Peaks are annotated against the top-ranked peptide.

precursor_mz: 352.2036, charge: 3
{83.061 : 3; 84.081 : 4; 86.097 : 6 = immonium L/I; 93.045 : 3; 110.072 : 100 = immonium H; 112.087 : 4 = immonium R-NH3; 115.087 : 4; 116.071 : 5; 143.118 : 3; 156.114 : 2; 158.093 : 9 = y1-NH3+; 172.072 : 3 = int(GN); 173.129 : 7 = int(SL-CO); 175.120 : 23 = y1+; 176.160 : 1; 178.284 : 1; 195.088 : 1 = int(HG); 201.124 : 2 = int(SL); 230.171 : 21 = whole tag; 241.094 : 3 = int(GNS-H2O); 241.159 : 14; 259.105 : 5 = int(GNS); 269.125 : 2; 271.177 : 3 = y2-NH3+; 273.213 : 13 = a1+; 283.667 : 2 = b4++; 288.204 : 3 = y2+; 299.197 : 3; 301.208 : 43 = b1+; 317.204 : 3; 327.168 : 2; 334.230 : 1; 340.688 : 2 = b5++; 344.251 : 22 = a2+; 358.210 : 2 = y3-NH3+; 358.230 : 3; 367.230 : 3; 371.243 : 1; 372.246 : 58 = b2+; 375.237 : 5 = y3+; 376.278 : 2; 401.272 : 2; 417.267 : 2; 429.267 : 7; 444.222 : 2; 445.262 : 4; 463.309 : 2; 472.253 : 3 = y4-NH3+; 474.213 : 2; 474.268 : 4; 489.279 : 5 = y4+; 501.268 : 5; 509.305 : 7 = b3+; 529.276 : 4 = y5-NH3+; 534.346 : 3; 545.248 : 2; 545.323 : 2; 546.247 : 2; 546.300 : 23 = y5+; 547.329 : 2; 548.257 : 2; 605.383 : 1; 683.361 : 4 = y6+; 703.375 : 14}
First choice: [TMT6plex]-AAHGNSLR
Estimated probability: 0.99
Monoisotopic mass: 1053.5882 Da | Share of listed intensity explained: 76% | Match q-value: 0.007 | Cleavage: one end was not made by the enzyme

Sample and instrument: The sample analysed here came from Mus musculus. Recorded for this sample: strain: C57BL/6J background; material: liver; tmt channels: wild type and ob/ob mouse livers. Digestion was done with trypsin. Instrument: Orbitrap Fusion Lumos. Where isotope peaks gave a fragment's charge, it was converted to its singly charged m/z.